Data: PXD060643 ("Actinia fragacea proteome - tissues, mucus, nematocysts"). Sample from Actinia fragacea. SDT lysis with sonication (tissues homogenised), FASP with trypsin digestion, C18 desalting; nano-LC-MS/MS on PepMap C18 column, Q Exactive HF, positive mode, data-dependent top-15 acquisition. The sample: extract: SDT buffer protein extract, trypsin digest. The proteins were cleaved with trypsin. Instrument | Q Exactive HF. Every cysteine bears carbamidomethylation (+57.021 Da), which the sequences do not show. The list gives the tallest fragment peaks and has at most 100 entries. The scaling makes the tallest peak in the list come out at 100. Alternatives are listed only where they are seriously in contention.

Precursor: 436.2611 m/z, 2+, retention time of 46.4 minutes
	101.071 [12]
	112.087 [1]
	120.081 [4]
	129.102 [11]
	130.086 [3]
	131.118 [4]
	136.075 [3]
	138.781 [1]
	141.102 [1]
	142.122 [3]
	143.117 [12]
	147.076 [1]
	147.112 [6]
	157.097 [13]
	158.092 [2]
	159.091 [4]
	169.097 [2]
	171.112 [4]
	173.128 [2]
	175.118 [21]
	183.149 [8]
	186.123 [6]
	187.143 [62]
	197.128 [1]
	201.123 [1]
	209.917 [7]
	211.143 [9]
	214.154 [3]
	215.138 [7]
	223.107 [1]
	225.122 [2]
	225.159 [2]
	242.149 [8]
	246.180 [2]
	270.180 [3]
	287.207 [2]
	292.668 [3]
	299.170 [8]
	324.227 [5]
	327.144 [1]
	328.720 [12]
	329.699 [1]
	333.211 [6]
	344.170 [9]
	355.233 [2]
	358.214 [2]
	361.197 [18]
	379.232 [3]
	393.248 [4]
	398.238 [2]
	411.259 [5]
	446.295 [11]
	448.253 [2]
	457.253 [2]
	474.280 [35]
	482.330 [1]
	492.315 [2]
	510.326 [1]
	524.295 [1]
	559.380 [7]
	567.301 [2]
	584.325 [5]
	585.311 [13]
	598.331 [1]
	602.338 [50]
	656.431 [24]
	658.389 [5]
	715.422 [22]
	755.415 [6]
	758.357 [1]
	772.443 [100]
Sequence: VGLQIWR
How sure: 75%
Other contenders: VGIQIWR (prob. 20%)
Measured neutral mass: 870.508 Da
Peak labels, assuming the first:
- imm(Q), 101.071
- imm(R-NH3), 112.087
- a2, 129.102
- int(GL-CO), 143.117
- b2, 157.097
- y1-NH3, 158.092
- imm(W), 159.091
- int(GL), 171.112
- y1, 175.118
- int(LQ-CO), 214.154
- int(LQ), 242.149
- b3, 270.180
- int(GLQ), 299.170
- y2-NH3, 344.170
- int(LQI), 355.233
- y5^2, 358.214
- y2, 361.197
- b4, 398.238
- y3-NH3, 457.253
- y3, 474.280
- y4-H2O, 584.325
- y4-NH3, 585.311
- y4, 602.338
- y5, 715.422
- y6-NH3, 755.415
- y6, 772.443